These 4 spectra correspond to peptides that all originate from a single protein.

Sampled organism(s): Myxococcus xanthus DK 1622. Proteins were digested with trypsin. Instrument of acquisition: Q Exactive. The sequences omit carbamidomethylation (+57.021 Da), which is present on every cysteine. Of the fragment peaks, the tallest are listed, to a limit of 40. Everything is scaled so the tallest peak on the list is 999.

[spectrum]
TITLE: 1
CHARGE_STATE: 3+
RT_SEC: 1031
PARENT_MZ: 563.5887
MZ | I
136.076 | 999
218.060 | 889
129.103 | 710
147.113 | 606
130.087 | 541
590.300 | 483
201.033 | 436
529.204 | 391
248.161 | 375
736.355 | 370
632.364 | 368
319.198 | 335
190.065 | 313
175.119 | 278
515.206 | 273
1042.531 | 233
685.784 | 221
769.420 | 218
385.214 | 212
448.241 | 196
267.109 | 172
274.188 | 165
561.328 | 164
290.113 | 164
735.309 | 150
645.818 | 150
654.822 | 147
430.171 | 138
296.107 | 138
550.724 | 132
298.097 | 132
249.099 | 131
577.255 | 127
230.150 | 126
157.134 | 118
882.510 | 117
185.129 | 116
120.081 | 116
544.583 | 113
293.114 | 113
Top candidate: GCYEHCLHAIEATK
Estimated confidence: firm
Alternatives: none found
Interpreted peaks:
147.113  y(1)
248.161  y(2)
319.198  y(3)
448.241  y(4)
561.328  y(5)
632.364  y(6)
769.420  y(7)
385.214  y(7)^2+
882.510  y(8)
1042.531  y(9)
590.300  y(10)^2+
654.822  y(11)^2+
736.355  y(12)^2+
544.583  y(13)^3+
218.060  b(2)
529.204  b(8)^2+
685.784  b(11)^2+
129.103  y(1)-H2O
130.087  y(1)-NH3
230.150  y(2)-H2O
645.818  y(11)-H2O^2+
190.065  a(2)
157.134  internal-AI-CO
185.129  internal-AI
249.099  internal-EH-H2O
267.109  internal-EH
293.114  internal-YE
298.097  internal-HC
430.171  internal-YEH
136.076  immonium Y

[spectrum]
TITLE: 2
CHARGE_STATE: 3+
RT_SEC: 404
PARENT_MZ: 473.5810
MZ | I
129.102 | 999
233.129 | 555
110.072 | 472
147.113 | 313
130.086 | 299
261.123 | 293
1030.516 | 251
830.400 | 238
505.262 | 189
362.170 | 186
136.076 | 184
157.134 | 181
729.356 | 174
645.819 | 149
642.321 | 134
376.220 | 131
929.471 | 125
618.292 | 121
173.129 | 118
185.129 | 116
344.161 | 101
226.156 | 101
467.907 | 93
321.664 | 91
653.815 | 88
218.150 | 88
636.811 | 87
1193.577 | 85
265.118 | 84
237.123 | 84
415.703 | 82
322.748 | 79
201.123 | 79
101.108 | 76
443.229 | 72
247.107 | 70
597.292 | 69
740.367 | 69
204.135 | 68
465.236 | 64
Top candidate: KPYTVTSHEGTAK
Estimated confidence: firm
Alternatives: none found
Interpreted peaks:
147.113  y(1)
218.150  y(2)
376.220  y(4)
505.262  y(5)
642.321  y(6)
321.664  y(6)^2+
729.356  y(7)
830.400  y(8)
415.703  y(8)^2+
929.471  y(9)
465.236  y(9)^2+
1030.516  y(10)
1193.577  y(11)
597.292  y(11)^2+
645.819  y(12)^2+
226.156  b(2)
636.811  b(12)^2+
129.102  y(1)-H2O
130.086  y(1)-NH3
201.123  y(2)-NH3
237.123  b(4)-NH3^2+
101.108  a(1)
467.907  prec-NH3^3+
233.129  internal-PY-CO
247.107  internal-YT-H2O
261.123  internal-PY
265.118  internal-YT
344.161  internal-PYT-H2O
362.170  internal-PYT
110.072  immonium H
136.076  immonium Y

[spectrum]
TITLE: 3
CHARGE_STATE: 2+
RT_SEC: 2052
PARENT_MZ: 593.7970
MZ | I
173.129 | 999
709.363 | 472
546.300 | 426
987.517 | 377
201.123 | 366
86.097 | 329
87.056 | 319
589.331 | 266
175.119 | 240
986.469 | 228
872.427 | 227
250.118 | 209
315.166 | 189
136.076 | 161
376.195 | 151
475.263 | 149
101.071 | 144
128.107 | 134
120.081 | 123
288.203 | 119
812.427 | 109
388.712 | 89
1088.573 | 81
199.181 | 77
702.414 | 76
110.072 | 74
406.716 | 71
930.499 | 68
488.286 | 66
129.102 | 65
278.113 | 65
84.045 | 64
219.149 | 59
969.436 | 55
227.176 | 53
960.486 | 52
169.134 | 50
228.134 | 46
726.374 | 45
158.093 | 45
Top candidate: SLNYYAVSNR
Estimated confidence: firm
Alternatives: none found
Interpreted peaks:
175.119  y(1)
376.195  y(3)
475.263  y(4)
546.300  y(5)
709.363  y(6)
872.427  y(7)
986.469  y(8)
201.123  b(2)
315.166  b(3)
158.093  y(1)-NH3
969.436  y(8)-NH3
173.129  a(2)
228.134  internal-LN
250.118  internal-NY-CO
278.113  internal-NY
86.097  immonium L/I
87.056  immonium N
136.076  immonium Y
Probably co-isolated: VTGGGNITAEIR/2 at m/z 594.32, with y(2) 288.203, y(4) 488.286, y(5) 589.331, y(6) 702.414, y(9) 930.499, y(10) 987.517, y(11) 1088.573

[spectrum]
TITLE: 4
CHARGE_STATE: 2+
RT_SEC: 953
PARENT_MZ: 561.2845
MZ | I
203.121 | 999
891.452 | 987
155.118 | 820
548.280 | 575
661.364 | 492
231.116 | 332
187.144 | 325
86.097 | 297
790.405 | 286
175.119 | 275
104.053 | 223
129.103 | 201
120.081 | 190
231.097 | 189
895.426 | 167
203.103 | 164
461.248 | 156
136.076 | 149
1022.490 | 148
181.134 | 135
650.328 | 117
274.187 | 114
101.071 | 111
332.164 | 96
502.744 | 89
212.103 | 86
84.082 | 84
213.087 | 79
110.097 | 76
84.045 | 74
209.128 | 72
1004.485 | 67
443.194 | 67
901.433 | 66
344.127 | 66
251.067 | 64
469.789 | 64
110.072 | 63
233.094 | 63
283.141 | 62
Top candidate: VMTEISNATR
Estimated confidence: firm
Alternatives: none found
Interpreted peaks:
175.119  y(1)
461.248  y(4)
548.280  y(5)
661.364  y(6)
790.405  y(7)
891.452  y(8)
1022.490  y(9)
231.116  b(2)
332.164  b(3)
1004.485  y(9)-H2O
502.744  y(9)-H2O^2+
443.194  b(4)-H2O
203.121  a(2)
203.103  internal-TE-CO
213.087  internal-TE-H2O
231.097  internal-TE
233.094  internal-MT
84.045  immonium E-H2O
86.097  immonium L/I
104.053  immonium M

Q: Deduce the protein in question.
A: Uncharacterized protein (MXAN_1147, Q1DD66).

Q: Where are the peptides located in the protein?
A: SLNYYAVSNR (75-84), GCYEHCLHAIEATK (132-145), VMTEISNATR (255-264), KPYTVTSHEGTAK (299-311).

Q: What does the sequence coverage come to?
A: They cover 9% of the protein, 47 of its 525 residues.